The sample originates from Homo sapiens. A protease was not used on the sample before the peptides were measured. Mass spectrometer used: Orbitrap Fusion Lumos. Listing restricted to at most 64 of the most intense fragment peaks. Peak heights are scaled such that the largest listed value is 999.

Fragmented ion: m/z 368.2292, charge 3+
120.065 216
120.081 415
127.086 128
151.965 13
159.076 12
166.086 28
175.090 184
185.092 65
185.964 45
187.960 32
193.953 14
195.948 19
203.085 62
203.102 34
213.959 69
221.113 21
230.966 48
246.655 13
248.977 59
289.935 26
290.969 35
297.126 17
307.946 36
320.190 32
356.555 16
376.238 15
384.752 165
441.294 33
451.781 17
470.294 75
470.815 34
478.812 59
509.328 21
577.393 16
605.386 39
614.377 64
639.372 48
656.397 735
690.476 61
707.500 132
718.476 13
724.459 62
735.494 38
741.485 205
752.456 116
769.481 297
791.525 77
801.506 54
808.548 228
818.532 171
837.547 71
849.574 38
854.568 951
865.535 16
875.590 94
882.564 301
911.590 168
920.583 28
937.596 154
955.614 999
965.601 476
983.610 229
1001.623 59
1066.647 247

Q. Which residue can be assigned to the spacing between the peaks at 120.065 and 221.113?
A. That is a gap of 101.048, so it matches threonine (T) (residue mass 101.048).

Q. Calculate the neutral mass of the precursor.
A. (m/z − 1.00728) × 3 = 1101.666 Da.

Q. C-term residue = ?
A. Threonine (T).

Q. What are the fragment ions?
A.
ion	m/z
y(1)+ +T	120.065
y(2)+ +T	221.113
b(5)+	656.397
b(6)+ +I	769.481
b(7)+ +I	882.564
b(8)+ +T	983.610
y(2)-H2O+	203.102
y(8)-H2O+	937.596
b(5)-NH3+	639.372
b(5)-NH3++	320.190
b(6)-NH3+	752.456
b(6)-H2O++	376.238
b(7)-NH3+	865.535
b(8)-H2O+	965.601
a(6)+	741.485
a(7)+	854.568
a(8)+	955.614
int. PRVR	509.328
int. PRVRII	735.494
Imm-F	120.081

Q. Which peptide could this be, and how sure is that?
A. FPRVRIITT, probability 99%

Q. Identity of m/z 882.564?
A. m/z 882.564 is due to b(7)+, that is, the first 7 residues (FPRVRII), charge 1+.

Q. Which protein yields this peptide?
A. Uridine-cytidine kinase-like 1 (UCKL1, Q9NWZ5), residues 498 to 506.

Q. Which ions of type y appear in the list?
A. y1 and y2.